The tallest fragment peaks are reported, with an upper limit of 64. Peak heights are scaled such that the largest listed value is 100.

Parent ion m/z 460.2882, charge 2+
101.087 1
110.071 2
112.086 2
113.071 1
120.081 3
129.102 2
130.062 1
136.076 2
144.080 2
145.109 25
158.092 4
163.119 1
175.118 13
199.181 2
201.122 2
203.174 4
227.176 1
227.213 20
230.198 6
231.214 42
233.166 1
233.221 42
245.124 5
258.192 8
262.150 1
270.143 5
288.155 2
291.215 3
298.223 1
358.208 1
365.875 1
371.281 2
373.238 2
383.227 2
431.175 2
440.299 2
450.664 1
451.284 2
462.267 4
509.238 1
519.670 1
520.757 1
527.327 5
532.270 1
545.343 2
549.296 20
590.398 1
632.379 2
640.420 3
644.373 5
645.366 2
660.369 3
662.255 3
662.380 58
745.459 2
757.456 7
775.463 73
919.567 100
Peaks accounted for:
175.118 y1 +R
262.150 y2 +S
462.267 y4 +SL
549.296 y5 +S
662.380 y6 +L
258.192 b1 +[+144.1021]-I
545.343 b4 +LSS
745.459 b6 +LS
158.092 y1-17
245.124 y2-17
358.208 y3-17
532.270 y5-17
644.373 y6-18
440.299 b3-18
527.327 b4-18
230.198 a1
451.284 parent-18^2+
919.567 parent
270.143 int(LSS-18)
288.155 int(LSS)
112.086 imm(R-17)
145.109 whole tag
Call: [+144.1021]-ILSSLSR
Match probability: 0.95
Theoretical neutral mass: 918.5620 Da | Error: -0.2 ppm | Order not fixed by the main ion series: none

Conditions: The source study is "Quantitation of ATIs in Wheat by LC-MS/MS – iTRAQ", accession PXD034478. Organisms in this study: Triticum aestivum and Triticum turgidum subsp. durum. Experimental condition: material: wholemeal flour (grain); extract: total extractable protein (50% 1-propanol, Tris-HCl, DTT), tryptic peptides; itraq mix: control cultivar (114, 116) and ATI-silenced line (115, 117). Digestion was done with trypsin. Acquisition instrument: Q Exactive HF.